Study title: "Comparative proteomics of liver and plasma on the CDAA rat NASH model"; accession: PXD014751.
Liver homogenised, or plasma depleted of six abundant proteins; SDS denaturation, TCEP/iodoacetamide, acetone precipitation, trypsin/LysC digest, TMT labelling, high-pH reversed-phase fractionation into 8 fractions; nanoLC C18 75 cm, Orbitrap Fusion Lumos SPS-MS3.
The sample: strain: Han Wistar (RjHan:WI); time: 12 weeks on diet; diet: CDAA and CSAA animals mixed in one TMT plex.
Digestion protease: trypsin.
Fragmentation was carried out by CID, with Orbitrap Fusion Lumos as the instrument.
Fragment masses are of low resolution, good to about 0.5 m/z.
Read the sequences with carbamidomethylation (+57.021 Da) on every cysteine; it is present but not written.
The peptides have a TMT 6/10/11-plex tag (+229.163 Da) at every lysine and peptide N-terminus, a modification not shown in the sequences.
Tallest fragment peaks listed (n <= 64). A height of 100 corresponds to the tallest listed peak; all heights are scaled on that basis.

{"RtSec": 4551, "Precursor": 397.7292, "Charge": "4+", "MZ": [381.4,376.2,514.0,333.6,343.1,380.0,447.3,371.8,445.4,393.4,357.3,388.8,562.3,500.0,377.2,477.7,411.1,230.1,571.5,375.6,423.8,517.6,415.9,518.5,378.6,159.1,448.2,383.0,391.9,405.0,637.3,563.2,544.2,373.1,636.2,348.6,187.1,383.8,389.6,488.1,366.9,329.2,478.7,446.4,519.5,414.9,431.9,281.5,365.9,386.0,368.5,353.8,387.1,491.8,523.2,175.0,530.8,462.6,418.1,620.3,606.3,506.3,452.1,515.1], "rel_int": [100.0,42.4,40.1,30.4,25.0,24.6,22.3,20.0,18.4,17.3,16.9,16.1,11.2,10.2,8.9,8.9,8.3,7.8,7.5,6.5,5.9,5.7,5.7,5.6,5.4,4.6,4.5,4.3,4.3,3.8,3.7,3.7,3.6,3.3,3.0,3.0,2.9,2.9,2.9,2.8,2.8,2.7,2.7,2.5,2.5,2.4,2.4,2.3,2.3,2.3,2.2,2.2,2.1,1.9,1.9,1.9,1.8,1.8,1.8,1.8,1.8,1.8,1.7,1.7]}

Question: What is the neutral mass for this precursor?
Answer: 1586.888 Da, the result of (m/z minus 1.00728) times 4.

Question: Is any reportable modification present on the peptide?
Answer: No, none to report.

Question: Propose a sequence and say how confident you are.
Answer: VRQEFHDAK (high)

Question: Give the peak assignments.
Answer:
329.2  b1
343.1  b6³⁺
371.8  b4²⁺
376.2  y1
377.2  y1 iso1
381.4  b7³⁺
393.4  p-H2O⁴⁺
445.4  b5²⁺
447.3  y2
448.2  y2 iso1
514.0  b6²⁺
562.3  y3
563.2  y3 iso1

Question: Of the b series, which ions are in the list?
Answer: b1, b4, b5, b6 and b7.

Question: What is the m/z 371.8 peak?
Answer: m/z 371.8 is assigned as b4²⁺, that is, the first 4 residues (VRQE), charge 2+.